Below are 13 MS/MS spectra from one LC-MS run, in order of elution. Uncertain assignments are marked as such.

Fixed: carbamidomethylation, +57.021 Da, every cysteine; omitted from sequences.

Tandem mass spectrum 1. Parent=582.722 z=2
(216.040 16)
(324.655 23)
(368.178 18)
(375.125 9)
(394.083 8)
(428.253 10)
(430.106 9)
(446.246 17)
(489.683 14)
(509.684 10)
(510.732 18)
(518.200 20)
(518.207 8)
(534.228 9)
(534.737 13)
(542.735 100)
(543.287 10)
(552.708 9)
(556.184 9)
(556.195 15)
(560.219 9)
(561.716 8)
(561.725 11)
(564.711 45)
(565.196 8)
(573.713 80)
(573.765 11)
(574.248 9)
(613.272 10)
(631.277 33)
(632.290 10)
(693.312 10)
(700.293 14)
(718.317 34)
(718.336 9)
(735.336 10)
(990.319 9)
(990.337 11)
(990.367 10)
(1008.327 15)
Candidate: [Acetyl]-SGY[Phospho]SSDRDR
Confidence: confident
Modified residues: acetylation on the N-terminus and phosphorylation on Y3; Chemical formula: C42H66N15O22P; Intensity explained: 42%; Taxon: Homo sapiens; Neutral mass: 1163.429 Da; Order taken from the database: S5-D6, R7-D8
Annotation:
* 446.246 = y3
* 324.655 = y5²⁺
* 735.336 = y6
* 368.178 = y6²⁺
* 489.683 = y7²⁺
* 518.200 = y8²⁺
* 430.106 = b3
* 990.319 = b8
* 631.277 = y5-NH3
* 718.317 = y6-NH3
* 509.684 = y8-NH3²⁺
* 573.713 = prec-H2O²⁺
* 216.040 = Imm-Y(ph)

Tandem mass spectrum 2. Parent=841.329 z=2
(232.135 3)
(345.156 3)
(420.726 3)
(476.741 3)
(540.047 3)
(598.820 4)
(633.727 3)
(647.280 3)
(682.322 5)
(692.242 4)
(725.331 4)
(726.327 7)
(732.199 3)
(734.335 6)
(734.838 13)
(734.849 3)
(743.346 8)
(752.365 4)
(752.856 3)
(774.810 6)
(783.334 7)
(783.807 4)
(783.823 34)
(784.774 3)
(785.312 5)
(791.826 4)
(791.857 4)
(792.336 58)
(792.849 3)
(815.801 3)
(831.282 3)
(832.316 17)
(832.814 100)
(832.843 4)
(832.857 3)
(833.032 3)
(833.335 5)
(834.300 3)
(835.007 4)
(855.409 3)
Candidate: QEMQEVQS[Phospho]SRS[Phospho]GR
Confidence: unlikely
Other candidates: QEMQEVQSS[Phospho]RS[Phospho]GR (unlikely); QEMQEVQS[Phospho]S[Phospho]RSGR (unlikely)
The doubt is over which residue is modified.
Neutral mass: 1680.643 Da
Annotation, assuming the first:
* 792.336 = prec-H3PO4²⁺
* 832.316 = prec-H2O²⁺
* 832.814 = prec-NH3²⁺

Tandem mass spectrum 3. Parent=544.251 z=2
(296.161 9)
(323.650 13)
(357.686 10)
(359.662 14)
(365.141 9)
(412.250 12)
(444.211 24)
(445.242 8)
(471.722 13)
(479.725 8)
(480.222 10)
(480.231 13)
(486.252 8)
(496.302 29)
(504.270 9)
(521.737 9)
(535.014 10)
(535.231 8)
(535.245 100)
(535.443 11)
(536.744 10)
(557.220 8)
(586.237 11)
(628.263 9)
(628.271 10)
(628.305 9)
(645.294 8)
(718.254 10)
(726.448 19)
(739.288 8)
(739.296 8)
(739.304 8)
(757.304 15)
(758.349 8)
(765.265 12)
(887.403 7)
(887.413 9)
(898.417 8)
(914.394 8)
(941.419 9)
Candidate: EALEAY[Phospho]RR
Confidence: probable
Modified residues: phosphorylation on Y6; Chemical formula: C43H71N14O17P; Intensity explained: 40%; Taxon: Homo sapiens; Neutral mass: 1086.487 Da; Order taken from the database: L3-E4, A5-R8
Annotation:
* 645.294 = y4
* 887.413 = y6
* 444.211 = y6²⁺
* 479.725 = y7²⁺
* 557.220 = y3-NH3
* 628.263 = y4-NH3
* 757.304 = y5-NH3
* 941.419 = y7-NH3
* 296.161 = b3-H2O
* 535.245 = prec-H2O²⁺
* 480.222 = y7²⁺+i

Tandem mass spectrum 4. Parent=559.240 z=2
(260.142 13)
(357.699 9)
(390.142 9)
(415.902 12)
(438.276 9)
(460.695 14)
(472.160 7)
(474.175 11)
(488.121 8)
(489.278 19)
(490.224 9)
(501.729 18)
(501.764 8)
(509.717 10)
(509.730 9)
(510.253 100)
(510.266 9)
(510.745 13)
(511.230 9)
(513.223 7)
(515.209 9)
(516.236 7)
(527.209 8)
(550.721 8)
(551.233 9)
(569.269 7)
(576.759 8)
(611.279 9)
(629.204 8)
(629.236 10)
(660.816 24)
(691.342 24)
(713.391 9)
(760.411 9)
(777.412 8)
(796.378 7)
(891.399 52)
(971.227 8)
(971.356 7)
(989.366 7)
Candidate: KMS[Phospho]SDGLGSR
Confidence: probable
Modified residues: phosphorylation on S3; Chemical formula: C40H73N14O19PS; Intensity explained: 44%; Taxon: Homo sapiens; Neutral mass: 1116.465 Da; Order taken from the database: S4-D5, G6-R10
Annotation:
* 489.278 = y5
* 691.342 = y7
* 989.366 = y9
* 260.142 = b2
* 629.204 = b5
* 891.399 = y9-H3PO4
* 971.356 = y9-H2O
* 510.253 = prec-H3PO4²⁺
* 550.721 = prec-NH3²⁺

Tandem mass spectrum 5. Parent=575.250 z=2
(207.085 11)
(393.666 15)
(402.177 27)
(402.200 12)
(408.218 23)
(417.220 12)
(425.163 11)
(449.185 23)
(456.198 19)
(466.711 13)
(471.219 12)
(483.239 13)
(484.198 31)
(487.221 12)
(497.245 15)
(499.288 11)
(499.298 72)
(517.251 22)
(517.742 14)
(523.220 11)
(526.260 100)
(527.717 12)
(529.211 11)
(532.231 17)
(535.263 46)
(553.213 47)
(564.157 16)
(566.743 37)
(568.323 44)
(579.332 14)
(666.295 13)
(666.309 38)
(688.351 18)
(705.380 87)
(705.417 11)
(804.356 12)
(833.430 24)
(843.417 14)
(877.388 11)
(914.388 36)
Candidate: SMQHS[Phospho]PNLR
Confidence: confident
Modified residues: phosphorylation on S5; Chemical formula: C43H73N16O17PS; Intensity explained: 57%; Taxon: Homo sapiens; Neutral mass: 1148.485 Da; Order taken from the database: S1-Q3, P6-R9
Annotation:
* 499.298 = y4
* 666.295 = y5
* 402.177 = y6²⁺
* 484.198 = b4
* 568.323 = y5-H3PO4
* 705.380 = y6-H3PO4
* 393.666 = y6-NH3²⁺
* 833.430 = y7-H3PO4
* 914.388 = y7-NH3
* 417.220 = y7-H3PO4²⁺
* 523.220 = y8-NH3²⁺
* 553.213 = b5-H3PO4
* 877.388 = b8-H3PO4
* 526.260 = prec-H3PO4²⁺
* 566.743 = prec-NH3²⁺

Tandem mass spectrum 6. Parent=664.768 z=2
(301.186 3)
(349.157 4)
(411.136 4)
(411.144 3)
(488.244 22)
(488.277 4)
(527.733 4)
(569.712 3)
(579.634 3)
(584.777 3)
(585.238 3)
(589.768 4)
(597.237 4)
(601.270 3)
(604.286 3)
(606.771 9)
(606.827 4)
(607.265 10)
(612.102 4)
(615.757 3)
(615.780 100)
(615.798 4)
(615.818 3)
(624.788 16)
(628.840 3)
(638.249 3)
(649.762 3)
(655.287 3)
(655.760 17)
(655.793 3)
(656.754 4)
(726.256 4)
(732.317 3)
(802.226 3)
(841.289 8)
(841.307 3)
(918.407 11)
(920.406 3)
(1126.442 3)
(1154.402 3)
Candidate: S[Phospho]RSWEDSPER
Confidence: possible
Other candidates: SRS[Phospho]WEDSPER (possible)
The doubt is over which residue is modified.
Taxon: Homo sapiens; Neutral mass: 1327.521 Da
Annotation, assuming the first:
* 488.244 = y4
* 732.317 = y6
* 918.407 = y7
* 411.136 = b3
* 726.256 = b5
* 841.289 = b6
* 1154.402 = b9
* 615.780 = prec-H3PO4²⁺
* 655.760 = prec-H2O²⁺

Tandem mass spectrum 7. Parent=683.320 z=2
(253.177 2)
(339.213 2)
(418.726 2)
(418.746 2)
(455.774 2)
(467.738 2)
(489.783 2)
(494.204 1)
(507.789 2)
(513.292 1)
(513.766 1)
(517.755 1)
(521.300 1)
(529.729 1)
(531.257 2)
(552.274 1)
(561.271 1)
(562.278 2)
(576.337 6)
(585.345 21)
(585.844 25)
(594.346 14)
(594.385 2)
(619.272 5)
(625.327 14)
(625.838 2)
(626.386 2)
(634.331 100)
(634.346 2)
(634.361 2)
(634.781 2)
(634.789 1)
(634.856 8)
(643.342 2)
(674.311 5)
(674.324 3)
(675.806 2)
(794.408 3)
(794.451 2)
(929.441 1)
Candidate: RLS[Phospho]SLRAS[Phospho]TSK
Confidence: unlikely
Other candidates: RLS[Phospho]SLRASTS[Phospho]K (unlikely); RLS[Phospho]SLRAST[Phospho]SK (unlikely); RLS[Phospho]S[Phospho]LRASTSK (unlikely)
The doubt is over which residue is modified.
Taxon: Homo sapiens; Neutral mass: 1364.625 Da
Annotation, assuming the first:
* 929.441 = y8
* 339.213 = b3-H3PO4
* 517.755 = b9-H3PO4²⁺
* 561.271 = b10-H3PO4²⁺
* 634.331 = prec-H3PO4²⁺
* 674.311 = prec-H2O²⁺

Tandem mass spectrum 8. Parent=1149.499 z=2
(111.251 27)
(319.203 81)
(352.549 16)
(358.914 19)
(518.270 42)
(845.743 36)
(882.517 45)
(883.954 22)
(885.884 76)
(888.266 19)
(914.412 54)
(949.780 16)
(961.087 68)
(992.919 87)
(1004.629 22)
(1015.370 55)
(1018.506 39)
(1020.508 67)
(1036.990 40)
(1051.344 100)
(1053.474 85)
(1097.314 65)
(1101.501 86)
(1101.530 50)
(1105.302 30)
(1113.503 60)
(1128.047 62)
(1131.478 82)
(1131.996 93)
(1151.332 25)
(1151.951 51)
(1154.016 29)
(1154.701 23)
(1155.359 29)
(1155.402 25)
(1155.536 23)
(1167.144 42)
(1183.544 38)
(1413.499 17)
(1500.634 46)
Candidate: EVSPDPSTTGAAS[Phospho]PASSSAGGSAAR
Confidence: possible
Neutral mass: 2296.983 Da
Annotation:
* 518.270 = y6
* 1018.506 = y12
* 885.884 = y20²⁺
* 914.412 = b9
* 1113.503 = b12

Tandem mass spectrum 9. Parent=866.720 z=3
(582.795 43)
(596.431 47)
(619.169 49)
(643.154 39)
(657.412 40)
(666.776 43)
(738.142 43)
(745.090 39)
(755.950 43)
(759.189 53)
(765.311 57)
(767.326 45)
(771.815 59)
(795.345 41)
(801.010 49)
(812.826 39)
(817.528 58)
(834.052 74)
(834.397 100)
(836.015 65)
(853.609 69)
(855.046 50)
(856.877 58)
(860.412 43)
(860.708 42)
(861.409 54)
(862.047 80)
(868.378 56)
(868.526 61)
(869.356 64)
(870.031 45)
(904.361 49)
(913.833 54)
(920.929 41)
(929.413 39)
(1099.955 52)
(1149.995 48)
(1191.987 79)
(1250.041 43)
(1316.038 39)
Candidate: VVTTNY[Phospho]KPVANHQY[Phospho]NIEYER
Confidence: possible
Other candidates: VVTTNY[Phospho]KPVANHQYNIEY[Phospho]ER (unlikely)
The doubt is over which residue is modified.
Neutral mass: 2597.138 Da
Annotation, assuming the first:
* 856.877 = y13²⁺
* 920.929 = y14²⁺
* 1149.995 = y17²⁺
* 1250.041 = y19²⁺
* 1191.987 = y18-NH3²⁺
* 834.052 = prec-H3PO4³⁺
* 860.708 = prec-H2O³⁺

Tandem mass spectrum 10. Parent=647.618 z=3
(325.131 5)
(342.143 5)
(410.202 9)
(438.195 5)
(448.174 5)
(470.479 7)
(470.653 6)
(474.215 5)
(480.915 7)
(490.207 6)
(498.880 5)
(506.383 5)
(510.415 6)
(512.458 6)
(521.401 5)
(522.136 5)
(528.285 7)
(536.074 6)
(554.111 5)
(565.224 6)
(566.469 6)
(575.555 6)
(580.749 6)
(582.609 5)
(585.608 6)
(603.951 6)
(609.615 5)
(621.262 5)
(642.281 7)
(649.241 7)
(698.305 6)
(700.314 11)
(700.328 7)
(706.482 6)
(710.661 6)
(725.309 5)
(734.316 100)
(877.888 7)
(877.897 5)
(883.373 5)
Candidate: EGSSIPELAHSDAY[Phospho]QTR
Confidence: possible
Other candidates: EGSSIPELAHS[Phospho]DAYQTR (unlikely)
The doubt is over which residue is modified.
Neutral mass: 1939.832 Da
Annotation, assuming the first:
* 621.262 = y10²⁺
* 734.316 = y12²⁺
* 877.888 = y15²⁺
* 474.215 = b5
* 700.314 = b7
* 725.309 = y12-H2O²⁺

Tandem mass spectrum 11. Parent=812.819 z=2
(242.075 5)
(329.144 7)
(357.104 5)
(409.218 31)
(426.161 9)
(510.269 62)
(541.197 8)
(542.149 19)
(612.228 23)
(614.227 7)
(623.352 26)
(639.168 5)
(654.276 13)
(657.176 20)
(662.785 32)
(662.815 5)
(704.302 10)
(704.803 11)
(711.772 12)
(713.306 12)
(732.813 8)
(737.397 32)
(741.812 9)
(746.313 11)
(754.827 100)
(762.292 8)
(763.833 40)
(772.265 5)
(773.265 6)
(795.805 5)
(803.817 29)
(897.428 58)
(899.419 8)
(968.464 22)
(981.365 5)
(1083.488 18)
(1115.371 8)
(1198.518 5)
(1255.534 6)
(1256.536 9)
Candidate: T[Phospho]TSGDDACNLTSFR
Confidence: probable
Modified residues: phosphorylation on T1; Chemical formula: C61H98N19O29PS; Intensity explained: 62%; Neutral mass: 1623.623 Da; Order taken from the database: T1-S3, S12-R14
Annotation:
* 409.218 = y3
* 510.269 = y4
* 623.352 = y5
* 737.397 = y6
* 897.428 = y7
* 968.464 = y8
* 1083.488 = y9
* 1198.518 = y10
* 1255.534 = y11
* 542.149 = b5
* 657.176 = b6
* 1115.371 = b10
* 662.785 = y12-H2O²⁺
* 713.306 = y13-H2O²⁺
* 329.144 = b4-H3PO4
* 639.168 = b6-H2O
* 763.833 = prec-H3PO4²⁺
* 803.817 = prec-H2O²⁺
* 1256.536 = y11+i

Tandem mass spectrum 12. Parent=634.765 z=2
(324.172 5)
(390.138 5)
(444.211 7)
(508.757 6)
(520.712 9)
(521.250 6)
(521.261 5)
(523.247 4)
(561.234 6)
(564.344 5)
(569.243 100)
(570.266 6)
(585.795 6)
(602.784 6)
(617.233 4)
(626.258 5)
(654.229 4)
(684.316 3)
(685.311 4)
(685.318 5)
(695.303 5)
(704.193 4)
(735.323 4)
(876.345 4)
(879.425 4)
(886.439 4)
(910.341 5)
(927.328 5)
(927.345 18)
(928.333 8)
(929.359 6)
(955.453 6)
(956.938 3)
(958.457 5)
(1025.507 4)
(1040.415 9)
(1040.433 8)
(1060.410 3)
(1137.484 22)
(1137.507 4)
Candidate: MPIY[Phospho]YQMSR
Confidence: probable
Other candidates: MPIYY[Phospho]QMSR (unlikely)
The doubt is over which residue is modified.
Modified residues: phosphorylation on Y4; Chemical formula: C53H82N13O17PS2; Intensity explained: 54%; Taxon: Homo sapiens; Neutral mass: 1267.515 Da; Order taken from the database: M7-R9
Annotation, assuming the first:
* 521.250 = y4
* 684.316 = y5
* 927.345 = y6
* 1040.433 = y7
* 520.712 = y7²⁺
* 1137.484 = y8
* 569.243 = y8²⁺
* 876.345 = b6
* 324.172 = b3-H2O
* 626.258 = prec-NH3²⁺

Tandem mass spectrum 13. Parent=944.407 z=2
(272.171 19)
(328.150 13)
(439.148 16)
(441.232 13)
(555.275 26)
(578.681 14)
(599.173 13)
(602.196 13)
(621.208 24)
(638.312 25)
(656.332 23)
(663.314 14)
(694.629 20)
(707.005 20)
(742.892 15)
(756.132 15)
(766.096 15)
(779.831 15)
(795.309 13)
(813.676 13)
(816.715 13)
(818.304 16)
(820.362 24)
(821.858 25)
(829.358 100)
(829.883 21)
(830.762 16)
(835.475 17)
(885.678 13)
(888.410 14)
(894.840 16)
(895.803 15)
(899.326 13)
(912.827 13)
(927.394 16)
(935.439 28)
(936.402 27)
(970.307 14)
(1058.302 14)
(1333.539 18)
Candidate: TEPINTTY[Phospho]SYTDFQK
Confidence: probable
Other candidates: TEPINTT[Phospho]YSYTDFQK (unlikely)
The doubt is over which residue is modified.
Modified residues: phosphorylation on Y8; Chemical formula: C81H119N18O32P; Intensity explained: 33%; Taxon: Homo sapiens; Neutral mass: 1886.799 Da; Order taken from the database: T1-E2, T7-Y8, S9-Y10, T11-K15
Annotation, assuming the first:
* 638.312 = y5
* 888.410 = y7
* 1333.539 = y10
* 829.358 = y13²⁺
* 328.150 = b3
* 441.232 = b4
* 555.275 = b5
* 656.332 = b6
* 820.362 = y13-H2O²⁺

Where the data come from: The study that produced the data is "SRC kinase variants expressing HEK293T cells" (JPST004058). This one is from Homo sapiens. Conditions of this sample: strain: HEK293T; material: cell lysate; extract: TiO2 phosphopeptide enrichment. Cleaved with trypsin.